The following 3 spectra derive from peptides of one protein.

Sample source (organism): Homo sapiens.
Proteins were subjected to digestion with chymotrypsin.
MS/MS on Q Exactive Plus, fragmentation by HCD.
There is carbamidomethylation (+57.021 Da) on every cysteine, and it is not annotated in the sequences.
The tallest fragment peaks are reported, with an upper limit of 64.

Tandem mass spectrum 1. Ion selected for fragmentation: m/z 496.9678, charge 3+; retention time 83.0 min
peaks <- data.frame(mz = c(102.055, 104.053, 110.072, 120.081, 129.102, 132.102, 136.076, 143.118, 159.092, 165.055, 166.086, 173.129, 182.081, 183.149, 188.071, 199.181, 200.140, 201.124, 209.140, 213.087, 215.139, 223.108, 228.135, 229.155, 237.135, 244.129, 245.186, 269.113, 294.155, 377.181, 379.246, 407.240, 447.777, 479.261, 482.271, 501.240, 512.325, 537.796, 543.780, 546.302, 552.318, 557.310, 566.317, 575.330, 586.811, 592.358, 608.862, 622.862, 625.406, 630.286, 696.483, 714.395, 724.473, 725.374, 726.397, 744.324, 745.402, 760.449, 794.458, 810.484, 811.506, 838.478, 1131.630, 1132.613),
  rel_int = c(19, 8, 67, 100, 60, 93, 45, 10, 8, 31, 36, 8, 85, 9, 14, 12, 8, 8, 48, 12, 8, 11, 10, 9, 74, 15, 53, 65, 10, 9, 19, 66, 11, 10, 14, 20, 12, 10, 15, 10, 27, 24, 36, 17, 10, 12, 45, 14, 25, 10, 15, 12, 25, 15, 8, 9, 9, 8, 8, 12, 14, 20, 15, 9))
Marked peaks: y1 +L (132.10), y2 +L (245.19), b2 +HV (237.14), b3 +G (294.16), b4 +L (407.24), b6 +PA (575.33), b13 (1131.63), b13^2 (566.32), b14^2 +I (622.86), a2 (209.14), a4 (379.25), int GVA (228.14), int SGV (244.13), immonium H (110.07)
Candidates:
1. HVGLPAKSGVAGGILL	0.99

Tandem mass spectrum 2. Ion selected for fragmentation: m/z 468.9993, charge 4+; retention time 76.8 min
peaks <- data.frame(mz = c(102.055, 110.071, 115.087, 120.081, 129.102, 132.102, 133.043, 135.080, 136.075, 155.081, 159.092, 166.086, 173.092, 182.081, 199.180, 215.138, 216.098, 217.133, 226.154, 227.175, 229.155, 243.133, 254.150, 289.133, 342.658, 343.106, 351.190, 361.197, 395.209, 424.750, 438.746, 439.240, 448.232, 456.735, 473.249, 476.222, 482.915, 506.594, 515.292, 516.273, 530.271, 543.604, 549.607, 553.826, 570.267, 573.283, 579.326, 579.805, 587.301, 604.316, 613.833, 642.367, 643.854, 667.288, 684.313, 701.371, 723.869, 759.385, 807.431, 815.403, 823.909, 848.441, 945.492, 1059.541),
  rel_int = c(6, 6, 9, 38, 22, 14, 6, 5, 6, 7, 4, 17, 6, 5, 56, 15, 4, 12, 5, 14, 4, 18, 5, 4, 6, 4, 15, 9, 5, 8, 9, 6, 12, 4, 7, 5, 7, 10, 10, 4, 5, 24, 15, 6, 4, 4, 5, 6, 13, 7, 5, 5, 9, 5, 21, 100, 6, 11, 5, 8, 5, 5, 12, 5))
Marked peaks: y2 +RW (361.20), y3 +D (476.22), y4 +K (604.32), y5 +P (701.37), y5^2 (351.19), y6 +F (848.44), y7 +P (945.49), y7^2 (473.25), y8 +N (1059.54), y8^2 (530.27), y9^2 +V (579.81), y10^2 +K (643.85), y11^2 +C (723.87), y11^3 (482.92), y12^2 +A (759.39), y12^3 (506.59), y13^2 +E (823.91), y13^3 (549.61), y14^3 +L (587.30), b2 +LL (227.18), a2 (199.18), int LE-CO (215.14), int PK (226.15), int LE (243.13), int CK (289.13), immonium E (102.06), immonium F (120.08), immonium C(cam) (133.04), immonium W (159.09)
Candidates:
1. LLEACKVNPFPKDRW	0.99

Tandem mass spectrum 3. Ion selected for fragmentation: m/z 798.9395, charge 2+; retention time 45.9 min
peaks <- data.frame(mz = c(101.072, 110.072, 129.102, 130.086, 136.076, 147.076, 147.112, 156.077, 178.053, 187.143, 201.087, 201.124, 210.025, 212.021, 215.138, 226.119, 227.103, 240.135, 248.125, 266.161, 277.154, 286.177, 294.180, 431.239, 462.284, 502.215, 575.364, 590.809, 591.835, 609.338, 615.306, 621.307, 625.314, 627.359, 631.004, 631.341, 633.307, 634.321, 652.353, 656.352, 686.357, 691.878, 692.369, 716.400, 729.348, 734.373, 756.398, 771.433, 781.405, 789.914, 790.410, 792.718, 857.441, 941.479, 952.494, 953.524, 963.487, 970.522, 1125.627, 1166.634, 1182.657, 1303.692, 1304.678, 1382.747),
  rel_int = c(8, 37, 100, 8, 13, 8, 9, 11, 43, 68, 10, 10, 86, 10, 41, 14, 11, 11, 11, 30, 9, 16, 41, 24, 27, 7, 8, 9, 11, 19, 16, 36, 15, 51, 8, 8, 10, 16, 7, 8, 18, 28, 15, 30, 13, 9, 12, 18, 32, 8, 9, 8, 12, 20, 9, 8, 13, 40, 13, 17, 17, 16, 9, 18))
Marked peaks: y2 +KF (294.18), y3 +H (431.24), y5 +PV (627.36), y9 (1125.63), y10 +G (1182.66), y10^2 (591.84), y11^2 +E (656.35), y12 +A (1382.75), y12^2 (691.88), b2 +TI (215.14), b3 +A (286.18), b7 (729.35), b8 +K (857.44), b9 +I (970.52), b11 +PV (1166.63), b12 +H (1303.69), b12^2 (652.35), b13^2 +K (716.40), y2-NH3 (277.15), b9-H2O (952.49), a2 (187.14), int AE (201.09), int HK (266.16), int PVHK (462.28), immonium Q (101.07), immonium H (110.07)
Candidates:
1. TIAEGQEKIPVHKF	0.99

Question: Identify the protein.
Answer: Glutaminase kidney isoform, mitochondrial (GLS, O94925).

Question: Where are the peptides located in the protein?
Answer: TIAEGQEKIPVHKF (146-159), HVGLPAKSGVAGGILL (475-490), LLEACKVNPFPKDRW (605-619).

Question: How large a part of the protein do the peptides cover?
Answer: They cover 45 of 669 residues (7%).